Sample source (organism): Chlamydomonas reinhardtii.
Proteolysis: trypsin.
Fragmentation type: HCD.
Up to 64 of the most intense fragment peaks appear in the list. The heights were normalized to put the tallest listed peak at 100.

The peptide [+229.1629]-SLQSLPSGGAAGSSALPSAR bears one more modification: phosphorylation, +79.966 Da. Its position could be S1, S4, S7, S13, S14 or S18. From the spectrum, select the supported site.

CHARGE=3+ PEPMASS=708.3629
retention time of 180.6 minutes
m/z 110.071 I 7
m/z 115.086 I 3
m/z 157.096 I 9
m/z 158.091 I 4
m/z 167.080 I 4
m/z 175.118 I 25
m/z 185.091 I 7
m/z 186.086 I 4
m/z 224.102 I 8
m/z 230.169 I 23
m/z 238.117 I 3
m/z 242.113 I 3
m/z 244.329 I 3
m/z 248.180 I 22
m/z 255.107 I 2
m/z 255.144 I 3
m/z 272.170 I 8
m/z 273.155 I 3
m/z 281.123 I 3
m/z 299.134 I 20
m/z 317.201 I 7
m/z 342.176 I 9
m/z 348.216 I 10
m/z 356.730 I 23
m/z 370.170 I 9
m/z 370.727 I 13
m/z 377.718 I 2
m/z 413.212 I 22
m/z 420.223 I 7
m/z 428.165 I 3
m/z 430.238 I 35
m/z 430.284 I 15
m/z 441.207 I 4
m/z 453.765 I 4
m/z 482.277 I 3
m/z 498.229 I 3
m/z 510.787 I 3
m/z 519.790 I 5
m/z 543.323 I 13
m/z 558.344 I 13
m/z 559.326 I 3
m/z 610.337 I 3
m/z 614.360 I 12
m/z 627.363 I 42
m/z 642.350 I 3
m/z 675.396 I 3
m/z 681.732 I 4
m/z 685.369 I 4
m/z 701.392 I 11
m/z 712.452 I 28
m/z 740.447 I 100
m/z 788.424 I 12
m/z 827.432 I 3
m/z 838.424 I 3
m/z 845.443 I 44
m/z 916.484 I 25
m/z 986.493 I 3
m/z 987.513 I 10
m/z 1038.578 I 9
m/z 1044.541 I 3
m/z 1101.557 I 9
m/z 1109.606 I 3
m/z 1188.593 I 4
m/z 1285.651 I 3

Answer: S4 ([+229.1629]-SLQS[+79.9663]LPSGGAAGSSALPSAR). The assignment to S4 agrees with b1+ at 317.201, b2+ at 430.284 and b3+ at 558.344, while the assignment to S1 does not. When tested against b5+ at 838.424, y14+ at 1188.593 and y15+ at 1285.651, the placement at S4 holds and the placement at S7 does not. Placement on S4 fits y8+ at 788.424, y9+ at 845.443 and y10+ at 916.484; placement on S13 does not.

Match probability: 0.99
Ions assigned: 157.10 is internal-PS-CO | 158.09 is y1-NH3+ | 167.08 is internal-PS-H2O | 175.12 is y1+ | 185.09 is internal-PS | 186.09 is internal-GGA | 224.10 is internal-PSG-H2O | 230.17 is cleaved tag | 242.11 is internal-PSG | 299.13 is internal-PSGG | 317.20 is b1+ | 370.17 is internal-PSGGA | 413.21 is y4-NH3+ | 430.24 is y4+ | 430.28 is b2+ | 441.21 is internal-PSGGAA | 543.32 is y5+ | 558.34 is b3+ | 614.36 is y6+ | 627.36 is b4-H3PO4+ | 701.39 is y7+ | 740.45 is b5-H3PO4+ | 788.42 is y8+ | 827.43 is y9-H2O+ | 838.42 is b5+ | 845.44 is y9+ | 916.48 is y10+ | 987.51 is y11+ | 1038.58 is b9-H3PO4+ | 1044.54 is y12+ | 1101.56 is y13+ | 1109.61 is b10-H3PO4+ | 1188.59 is y14+ | 1285.65 is y15+